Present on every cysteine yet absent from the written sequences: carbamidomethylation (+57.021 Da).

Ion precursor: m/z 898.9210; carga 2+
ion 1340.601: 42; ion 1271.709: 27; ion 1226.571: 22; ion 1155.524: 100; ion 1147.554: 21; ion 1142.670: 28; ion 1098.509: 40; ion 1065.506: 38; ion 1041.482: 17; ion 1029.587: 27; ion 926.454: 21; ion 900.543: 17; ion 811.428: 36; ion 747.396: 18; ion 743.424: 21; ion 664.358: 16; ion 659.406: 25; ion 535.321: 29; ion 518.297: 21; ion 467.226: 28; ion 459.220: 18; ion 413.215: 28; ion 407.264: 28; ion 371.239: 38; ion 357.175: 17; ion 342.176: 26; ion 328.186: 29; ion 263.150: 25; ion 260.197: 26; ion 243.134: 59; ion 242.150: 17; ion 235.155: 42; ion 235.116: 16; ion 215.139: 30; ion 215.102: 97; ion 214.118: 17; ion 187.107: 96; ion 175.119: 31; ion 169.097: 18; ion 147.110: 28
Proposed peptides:
  DVLENAGGDDFEQFLK 0.99
Formula: C79H117N19O29; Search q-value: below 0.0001; Protein match: Uncharacterized protein (g.24733, A0A1B6GIP3); Location: 23-38
Ions assigned: y2 260.197; y3 407.264; y4 535.321; y5 664.358; y6 811.428; y7 926.454; y8 1041.482; y9 1098.509; y10 1155.524; y11 1226.571; y12 1340.601; b2 215.102; b3 328.186; y4-NH3 518.297; a2 187.107; int LE-CO 215.139; int LE 243.134; int LEN 357.175
Probable co-eluting peptide: NVQALEIELQSQLALK [z=2] - b2 214.118; b3 342.176; b4 413.215; y6 659.406; y8 900.543; y9 1029.587; y10 1142.670; y11 1271.709

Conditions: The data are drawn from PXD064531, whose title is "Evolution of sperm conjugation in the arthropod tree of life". Recorded for this sample: organism: Cuerna striata; material: spermatostyles (pooled from several males); extract: SDS-PAGE gel slice, in-gel tryptic digest; fraction: gel slice 2. For digestion, trypsin was used. Spectra from Orbitrap Fusion Lumos.